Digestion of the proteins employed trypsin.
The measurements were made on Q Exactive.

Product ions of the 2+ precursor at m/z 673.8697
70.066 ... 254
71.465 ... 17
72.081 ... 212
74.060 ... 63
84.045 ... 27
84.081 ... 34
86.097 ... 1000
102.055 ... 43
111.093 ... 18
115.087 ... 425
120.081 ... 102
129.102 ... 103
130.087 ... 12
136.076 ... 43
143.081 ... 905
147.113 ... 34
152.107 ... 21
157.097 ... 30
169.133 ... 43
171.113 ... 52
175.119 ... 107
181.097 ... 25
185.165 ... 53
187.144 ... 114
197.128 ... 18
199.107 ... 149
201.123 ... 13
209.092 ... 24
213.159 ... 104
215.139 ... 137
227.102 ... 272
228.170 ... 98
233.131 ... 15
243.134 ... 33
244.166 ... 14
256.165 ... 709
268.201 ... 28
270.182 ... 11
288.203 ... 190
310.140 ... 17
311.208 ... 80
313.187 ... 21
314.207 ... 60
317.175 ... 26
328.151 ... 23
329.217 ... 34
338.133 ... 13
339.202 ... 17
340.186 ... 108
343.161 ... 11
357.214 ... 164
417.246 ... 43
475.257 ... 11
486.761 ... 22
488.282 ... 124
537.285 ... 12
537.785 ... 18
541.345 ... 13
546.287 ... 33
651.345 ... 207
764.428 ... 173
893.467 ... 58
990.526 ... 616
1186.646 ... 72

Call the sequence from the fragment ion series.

The 2+ precursor at m/z 673.8697 corresponds to a neutral mass of 1345.725 Da.

y ladder from the C-terminus, baseline water + proton = 19.018:
y1 175.119: +156.101 = R
y2 288.203: +113.084 = L/I
y3 417.246: +129.043 = E
y4 488.282: +71.036 = A
y5 651.345: +163.063 = Y
y6 764.428: +113.083 = L/I
y7 893.467: +129.039 = E
y8 990.526: +97.059 = P
Going from the last y ion to the whole peptide (MH+): 356.21 = a stretch of undetermined residues

Series: b; read from: N-terminus; start: a proton (1.007):
b? 143.081: +142.074 = maybe A + A
b? 256.165: +113.084 = L/I
b? 357.214: +101.049 = T

The steps fix [gap 142.074]LTPELYAELR, where a mass stands for residues that they leave open. L = Leu or Ile.

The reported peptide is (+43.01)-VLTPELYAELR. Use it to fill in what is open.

The gap of 142.074 is (+43.01)-V, calculated 142.074.
Total: 1345.724 Da calculated, 1345.725 Da from the precursor.

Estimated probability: 85%
Fragment assignments: P immonium at 70.066, V immonium at 72.081, T immonium at 74.060, E-H2O immonium at 84.045, L/I immonium at 86.097, E immonium at 102.055, a1 at 115.087, Y immonium at 136.076, b1 at 143.081, internal TP-CO at 171.113, y1 at 175.119, internal TP-H2O at 181.097, internal LT-CO at 187.144, internal LT-H2O at 197.128, internal TP at 199.107, internal PE-H2O at 209.092, internal LT at 215.139, internal PE at 227.102, a2 at 228.170, internal EL at 243.134, b2 at 256.165, y2 at 288.203, internal TPE-H2O at 310.140, y5-H2O(2+) at 317.175, internal TPE at 328.151, a3 at 329.217, b3-H2O at 339.202, internal PEL at 340.186, b3 at 357.214, y3 at 417.246, y8-H2O(2+) at 486.761, y4 at 488.282, y9-H2O(2+) at 537.285, y9(2+) at 546.287, y5 at 651.345, y6 at 764.428, y7 at 893.467, y8 at 990.526, y10-H2O at 1186.646